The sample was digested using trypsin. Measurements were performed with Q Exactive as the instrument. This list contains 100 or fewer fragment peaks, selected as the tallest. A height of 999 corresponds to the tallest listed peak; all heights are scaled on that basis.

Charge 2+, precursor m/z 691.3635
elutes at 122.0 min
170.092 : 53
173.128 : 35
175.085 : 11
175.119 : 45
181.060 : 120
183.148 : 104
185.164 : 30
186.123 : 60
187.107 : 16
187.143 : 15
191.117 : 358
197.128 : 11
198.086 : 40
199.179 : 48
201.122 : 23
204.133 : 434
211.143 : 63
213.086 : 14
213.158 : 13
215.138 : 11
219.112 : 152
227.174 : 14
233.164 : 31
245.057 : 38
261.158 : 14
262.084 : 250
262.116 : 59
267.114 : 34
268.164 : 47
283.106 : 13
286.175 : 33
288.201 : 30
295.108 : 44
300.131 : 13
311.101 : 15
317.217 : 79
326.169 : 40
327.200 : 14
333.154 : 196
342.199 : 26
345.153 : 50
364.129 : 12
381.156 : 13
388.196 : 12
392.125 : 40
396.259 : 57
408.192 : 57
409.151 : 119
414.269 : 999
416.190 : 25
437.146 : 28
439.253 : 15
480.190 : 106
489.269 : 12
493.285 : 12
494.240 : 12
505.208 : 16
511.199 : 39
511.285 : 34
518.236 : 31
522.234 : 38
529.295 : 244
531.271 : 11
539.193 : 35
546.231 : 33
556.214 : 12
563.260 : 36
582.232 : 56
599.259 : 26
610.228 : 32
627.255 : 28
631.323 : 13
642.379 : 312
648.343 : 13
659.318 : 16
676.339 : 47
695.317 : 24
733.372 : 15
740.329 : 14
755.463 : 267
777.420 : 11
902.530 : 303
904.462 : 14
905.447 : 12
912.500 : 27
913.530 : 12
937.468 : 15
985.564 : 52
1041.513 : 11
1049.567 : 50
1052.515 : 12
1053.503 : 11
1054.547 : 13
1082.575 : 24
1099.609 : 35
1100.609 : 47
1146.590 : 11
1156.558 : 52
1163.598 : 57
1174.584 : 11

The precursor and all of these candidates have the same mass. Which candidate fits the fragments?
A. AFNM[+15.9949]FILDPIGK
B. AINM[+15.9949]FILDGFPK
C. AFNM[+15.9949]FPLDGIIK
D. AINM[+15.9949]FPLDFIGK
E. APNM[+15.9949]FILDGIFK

A; AFNM[+15.9949]FILDPIGK. Matched b and y ion counts: 13 for A, 0 for B, 8 for C, 2 for D and 0 for E.

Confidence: 99%
Peak assignments:
414.27  y4
204.13  y2
191.12  a2
642.38  y6
902.53  y8
755.46  y7
262.08  internal NM[+15.9949]
529.30  y5
333.15  b3
219.11  b2
409.15  internal FNM[+15.9949]
480.19  b4
183.15  internal PI-CO
317.22  y3
211.14  internal PI
186.12  y2-H2O
262.12  internal FN
408.19  internal M[+15.9949]FI
1163.60  y10
396.26  y4-H2O
985.56  y9-CH4SO
1049.57  y9
199.18  internal IL-CO
676.34  b6-CH4SO
1100.61  y10-CH4SO M+1
268.16  internal PIG
295.11  internal M[+15.9949]F
326.17  internal LDP
522.23  internal NM[+15.9949]FI
563.26  b5-CH4SO
1099.61  y10-CH4SO
267.11  internal M[+15.9949]F-CO
511.29  y5-H2O
610.23  b5-NH3
233.16  internal FI-CO
627.26  b5
342.20  internal ILD
599.26  a5
416.19  b4-CH4SO
187.11  y2-NH3
439.25  internal ILDP
213.09  internal DP
261.16  internal FI
227.17  internal IL
489.27  internal FILD
1146.59  y10-NH3